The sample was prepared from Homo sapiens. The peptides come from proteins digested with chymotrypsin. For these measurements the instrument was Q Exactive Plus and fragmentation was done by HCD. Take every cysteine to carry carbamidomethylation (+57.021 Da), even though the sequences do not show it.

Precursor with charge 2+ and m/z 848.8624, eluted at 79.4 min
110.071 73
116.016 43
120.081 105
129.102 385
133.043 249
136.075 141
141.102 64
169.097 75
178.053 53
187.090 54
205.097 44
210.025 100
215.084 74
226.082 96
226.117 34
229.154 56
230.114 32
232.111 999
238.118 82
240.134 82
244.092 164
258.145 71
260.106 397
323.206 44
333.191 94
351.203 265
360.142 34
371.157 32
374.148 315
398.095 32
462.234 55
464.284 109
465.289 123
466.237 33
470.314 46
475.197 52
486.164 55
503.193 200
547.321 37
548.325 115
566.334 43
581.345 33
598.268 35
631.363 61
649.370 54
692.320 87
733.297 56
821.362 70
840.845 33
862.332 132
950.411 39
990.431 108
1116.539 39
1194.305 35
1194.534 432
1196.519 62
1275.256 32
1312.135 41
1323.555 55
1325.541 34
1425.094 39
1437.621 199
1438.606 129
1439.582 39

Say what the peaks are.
[(205.097, "y1 +W"), (333.191, "y2 +K"), (462.234, "y3 +E"), (692.320, "y5 +TE"), (821.362, "y6 +E"), (950.411, "y7 +E"), (1194.534, "y9 +PF"), (1323.555, "y10 +E"), (1437.621, "y11 +N"), (260.106, "b2 +CV"), (374.148, "b3 +N"), (503.193, "b4 +E"), (486.164, "b4-17"), (133.043, "a1"), (232.111, "a2"), (475.197, "a4"), (226.082, "internal-NE-18"), (240.134, "internal-EK-18"), (244.092, "internal-NE"), (258.145, "internal-EK"), (360.142, "internal-EET"), (120.081, "imm(F)")]

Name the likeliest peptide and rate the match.
CVNEPFEETEEKW
ID confidence: 0.99
Other possibilities: none found

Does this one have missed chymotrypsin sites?
The number of missed sites is 1: after F6.

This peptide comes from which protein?
Myotubularin-related protein 10 (MTMR10, Q9NXD2), residues 353 to 365.

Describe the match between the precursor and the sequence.
The theoretical m/z is 848.8616, which gives an error of +0.9 ppm.